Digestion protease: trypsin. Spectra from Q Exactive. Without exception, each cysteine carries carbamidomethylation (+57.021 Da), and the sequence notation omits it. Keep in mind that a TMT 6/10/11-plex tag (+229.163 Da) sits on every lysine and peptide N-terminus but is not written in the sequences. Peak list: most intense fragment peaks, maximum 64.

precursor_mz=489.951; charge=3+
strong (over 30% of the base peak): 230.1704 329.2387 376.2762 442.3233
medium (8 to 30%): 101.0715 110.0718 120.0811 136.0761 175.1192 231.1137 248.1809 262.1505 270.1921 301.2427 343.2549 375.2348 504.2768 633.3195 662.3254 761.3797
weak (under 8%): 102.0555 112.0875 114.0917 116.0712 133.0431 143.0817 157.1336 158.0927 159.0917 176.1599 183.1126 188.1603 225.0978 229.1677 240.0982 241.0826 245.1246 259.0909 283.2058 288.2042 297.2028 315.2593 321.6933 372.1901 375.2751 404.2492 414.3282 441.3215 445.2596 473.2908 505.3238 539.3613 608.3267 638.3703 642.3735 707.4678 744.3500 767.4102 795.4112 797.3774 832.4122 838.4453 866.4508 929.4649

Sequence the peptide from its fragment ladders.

The precursor m/z of 489.951 at charge 3+ translates to a neutral mass of 1466.831 Da.

y ions: C-terminus first, starting mass water plus a proton (19.018):
y1 175.1192: +156.1014 = R
y2 262.1505: +87.0313 = S
y3 375.2348: +113.0843 = L/I
y4 504.2768: +129.0420 = E
y5 633.3195: +129.0427 = E
y6 761.3797: +128.0602 = Q
y7 832.4122: +71.0325 = A
y8 929.4649: +97.0527 = P
How far from the last y ion to MH+? 538.37 = residues not identified by this step

From the N-terminus, the b series, with one proton (1.007) as its origin:
b1 329.2387: +328.2314 = V with the terminal +229.16
b2 442.3233: +113.0846 = L/I
b 707.4678: +265.1445 = residues not identified by this step

Given the precursor mass, the b ion at 442.3233 and the y ion at 929.4649 break bonds that are 97.06 apart: P

The peptide assignment is VLPPAQEELSR, for which the calculated mass is 1466.830 Da. The ladders do not distinguish L from I.

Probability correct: 0.99
Matched peaks:
mz,ion
101.0715,immonium Q
102.0555,immonium E
112.0875,immonium R-NH3
158.0927,y1-NH3
175.1192,y1
230.1704,cleaved tag
241.0826,int. EE-H2O
245.1246,y2-NH3
259.0909,int. EE
262.1505,y2
301.2427,a1
329.2387,b1
372.1901,y6-H2O^2+
375.2348,y3
414.3282,a2
442.3233,b2
504.2768,y4
633.3195,y5
707.4678,b5
744.3500,y6-NH3
761.3797,y6
832.4122,y7
929.4649,y8